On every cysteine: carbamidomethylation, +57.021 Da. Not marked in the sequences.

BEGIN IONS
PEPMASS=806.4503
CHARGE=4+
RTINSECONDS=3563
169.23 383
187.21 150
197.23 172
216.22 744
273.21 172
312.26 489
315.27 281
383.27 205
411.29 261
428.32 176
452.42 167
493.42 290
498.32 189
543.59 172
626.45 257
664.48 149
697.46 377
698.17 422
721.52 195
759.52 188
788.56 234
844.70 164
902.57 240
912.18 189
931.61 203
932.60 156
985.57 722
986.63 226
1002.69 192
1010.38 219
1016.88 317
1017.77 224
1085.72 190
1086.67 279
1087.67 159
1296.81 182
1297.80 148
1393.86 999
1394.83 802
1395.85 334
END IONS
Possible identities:
- TNVLVHGPLATTPVDVSKPPITPEEIEQLK	0.99
Precursor error: +5.4 ppm
Bonds covered: 14 of 29
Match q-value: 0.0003
From protein: Uncharacterized protein (Tb04.1H19.1160, Q584C9)
Organism: Trypanosoma brucei
Observed mass: 3221.772 Da
Order taken from the database: T1-N2, V5-H6, P8-L9, P13-V14, D15-K18, P20-I21, P23-E24, E25-K30
Matched peaks:
| m/z | ion |
|---|---|
| 216.22 | b2 |
| 315.27 | b3 |
| 411.29 | b4-NH3 |
| 428.32 | b4 |
| 664.48 | b6 |
| 697.46 | y12++ |
| 721.52 | b7 |
| 759.52 | y6 |
| 912.18 | y16++ |
| 931.61 | b9 |
| 932.60 | b9 M+1 |
| 985.57 | y8 |
| 986.63 | y8 M+1 |
| 1002.69 | b10 |
| 1010.38 | y18++ |
| 1085.72 | b11-H2O |
| 1086.67 | y9 |
| 1087.67 | y9 M+1 |
| 1296.81 | y11 |
| 1297.80 | y11 M+1 |
| 1393.86 | y12 |
| 1394.83 | y12 M+1 |

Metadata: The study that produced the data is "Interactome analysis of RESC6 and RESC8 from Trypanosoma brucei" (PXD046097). Sample origin: Trypanosoma brucei. Proteolysis was carried out with trypsin. Recorded with HCD fragmentation (instrument: Orbitrap Fusion Lumos). Fragment m/z values are accurate only to about 0.5.